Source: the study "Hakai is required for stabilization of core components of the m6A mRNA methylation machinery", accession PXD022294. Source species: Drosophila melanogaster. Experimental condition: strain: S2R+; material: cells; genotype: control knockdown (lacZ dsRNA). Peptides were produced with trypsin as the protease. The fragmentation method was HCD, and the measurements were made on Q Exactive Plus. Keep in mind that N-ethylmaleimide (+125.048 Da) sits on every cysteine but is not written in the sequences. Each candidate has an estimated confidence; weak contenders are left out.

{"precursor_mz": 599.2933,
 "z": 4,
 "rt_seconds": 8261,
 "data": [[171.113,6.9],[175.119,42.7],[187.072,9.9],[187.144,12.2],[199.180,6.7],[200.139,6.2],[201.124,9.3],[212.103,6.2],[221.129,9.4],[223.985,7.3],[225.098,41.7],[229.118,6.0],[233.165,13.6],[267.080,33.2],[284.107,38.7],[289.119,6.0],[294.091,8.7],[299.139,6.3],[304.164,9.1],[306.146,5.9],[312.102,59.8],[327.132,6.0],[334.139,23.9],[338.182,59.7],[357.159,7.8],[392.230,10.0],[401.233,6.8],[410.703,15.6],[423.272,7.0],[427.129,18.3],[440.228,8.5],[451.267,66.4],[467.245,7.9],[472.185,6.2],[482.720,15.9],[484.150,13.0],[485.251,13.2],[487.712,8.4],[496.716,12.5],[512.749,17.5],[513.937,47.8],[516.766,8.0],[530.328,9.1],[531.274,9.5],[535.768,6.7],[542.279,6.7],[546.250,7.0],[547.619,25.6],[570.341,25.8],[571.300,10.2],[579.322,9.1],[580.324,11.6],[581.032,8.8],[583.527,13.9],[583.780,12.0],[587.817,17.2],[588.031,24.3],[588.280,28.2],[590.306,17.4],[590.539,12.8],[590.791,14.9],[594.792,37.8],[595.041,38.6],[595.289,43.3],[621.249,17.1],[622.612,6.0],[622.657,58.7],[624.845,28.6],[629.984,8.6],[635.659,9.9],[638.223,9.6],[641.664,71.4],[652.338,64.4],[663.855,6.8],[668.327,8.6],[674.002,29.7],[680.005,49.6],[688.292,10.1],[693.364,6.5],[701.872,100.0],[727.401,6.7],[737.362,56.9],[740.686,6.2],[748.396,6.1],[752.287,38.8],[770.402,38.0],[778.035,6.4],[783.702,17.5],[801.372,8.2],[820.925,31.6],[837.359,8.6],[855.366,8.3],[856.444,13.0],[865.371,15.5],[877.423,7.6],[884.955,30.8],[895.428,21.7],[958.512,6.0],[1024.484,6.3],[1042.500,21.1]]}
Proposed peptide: CKDGPGATHVEIMERDLIER
Confidence: 99%
Elemental formula: C100H164N30O34S2
Calculated monoisotopic mass: 2393.1468 Da
Bonds covered: 16 of 19
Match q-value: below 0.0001
Source protein: DNA replication licensing factor Mcm2 (Mcm2, P49735)
Position in protein: 826-845
Taxon: Drosophila melanogaster
Precursor neutral mass: 2393.144 Da
Residues the ladder does not order: M13-E14, R15-D16
Peaks accounted for:
701.87 → y11^2
641.66 → y17^3
652.34 → y10^2
338.18 → int. THV
622.66 → y16^3
680.01 → y18^3
513.94 → y12^3
595.29 → prec-NH3^4 isotope
175.12 → y1
595.04 → prec-NH3^4
770.40 → y12^2
594.79 → prec-H2O^4
820.93 → y13^2
884.96 → y15^2
547.62 → y13^3
590.31 → y15^3
587.82 → y9^2
856.44 → y14^2
496.72 → b9^2
571.30 → y14^3
392.23 → y6-H2O^2
531.27 → y8^2
201.12 → int. VE-CO
304.16 → y2
530.33 → y4
837.36 → b8-H2O
487.71 → b9-H2O^2
855.37 → b8
357.16 → b2
546.25 → b10^2
401.23 → y6^2
542.28 → y19^4
693.36 → y11-NH3^2
472.19 → b3
212.10 → int. GPG
740.69 → b19^3
327.13 → int. DGPG
229.12 → int. VE